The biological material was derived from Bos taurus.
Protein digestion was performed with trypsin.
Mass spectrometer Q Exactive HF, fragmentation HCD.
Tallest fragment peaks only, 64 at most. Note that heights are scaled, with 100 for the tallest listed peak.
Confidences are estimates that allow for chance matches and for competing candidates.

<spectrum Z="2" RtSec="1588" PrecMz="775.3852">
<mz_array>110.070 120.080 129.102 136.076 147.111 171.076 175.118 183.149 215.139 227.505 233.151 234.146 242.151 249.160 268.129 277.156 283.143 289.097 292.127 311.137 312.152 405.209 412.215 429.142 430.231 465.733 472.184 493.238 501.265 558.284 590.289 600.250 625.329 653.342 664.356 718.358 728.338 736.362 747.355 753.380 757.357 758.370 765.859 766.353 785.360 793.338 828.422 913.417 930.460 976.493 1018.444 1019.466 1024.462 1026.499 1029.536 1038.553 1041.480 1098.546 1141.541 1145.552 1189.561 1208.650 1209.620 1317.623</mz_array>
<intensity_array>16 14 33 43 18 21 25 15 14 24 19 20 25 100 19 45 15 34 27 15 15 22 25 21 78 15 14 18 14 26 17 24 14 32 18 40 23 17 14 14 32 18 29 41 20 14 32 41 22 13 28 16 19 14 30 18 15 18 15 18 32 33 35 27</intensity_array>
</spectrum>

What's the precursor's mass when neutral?
1548.756 Da, i.e. (m/z − 1.00728) × 2.

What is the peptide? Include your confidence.
LYQGQKPDVC[Carbamidomethyl]QLT
Probability: 99%

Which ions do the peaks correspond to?
Y immonium (136.08); y2-H2O (215.14); y2 (233.15); a2 (249.16); b2 (277.16); int(PDV) (312.15); b3 (405.21); b8²⁺ (465.73); int(PDVC[Carbamidomethyl]) (472.18); b5 (590.29); b8 (930.46); b9 (1029.54); y10 (1145.55); b10 (1189.56); b11 (1317.62)

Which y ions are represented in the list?
y2 and y10.